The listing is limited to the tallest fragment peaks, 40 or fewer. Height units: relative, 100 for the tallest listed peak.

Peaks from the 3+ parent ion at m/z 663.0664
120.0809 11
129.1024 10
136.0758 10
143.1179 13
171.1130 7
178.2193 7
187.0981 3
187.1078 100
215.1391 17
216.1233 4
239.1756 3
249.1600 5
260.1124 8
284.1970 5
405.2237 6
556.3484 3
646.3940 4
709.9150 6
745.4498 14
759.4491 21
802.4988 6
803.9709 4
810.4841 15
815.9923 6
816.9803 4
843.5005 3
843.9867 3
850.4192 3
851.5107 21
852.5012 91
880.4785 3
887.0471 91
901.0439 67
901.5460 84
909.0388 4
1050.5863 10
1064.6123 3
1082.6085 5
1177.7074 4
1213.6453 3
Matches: {"GLLPGARGTQLLPRLTGVPA": "fairly confident, 90%"}
Mods: none; Monoisotopic mass: 1986.1738 Da; Mass error: +1.8 ppm; Intensity explained: 64%; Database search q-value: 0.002; Taxon: Homo sapiens; Precursor neutral mass: 1986.177 Da; Order not fixed by the main ion series: G1-L2, G5-L11, P13-G17, P19-A20
What each peak is:
a2	143.1179
b2	171.1130
y2	187.1078
int LT	215.1391
b3	284.1970
y16^2	803.9709
y8	810.4841
y17-H2O^2	843.5005
y17-NH3^2	843.9867
b17^2	851.5107
y17^2	852.5012
b18^2	901.0439
b18^2 isotope	901.5460
y18^2	909.0388
b11	1064.6123
b12	1177.7074

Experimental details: Sample: Homo sapiens. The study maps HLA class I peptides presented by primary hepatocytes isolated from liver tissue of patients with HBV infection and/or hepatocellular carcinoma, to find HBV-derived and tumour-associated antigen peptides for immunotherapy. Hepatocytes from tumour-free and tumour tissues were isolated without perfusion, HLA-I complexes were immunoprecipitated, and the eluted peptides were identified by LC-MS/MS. The peptides were analyzed without enzymatic digestion. Acquisition: HCD on Orbitrap Fusion Lumos.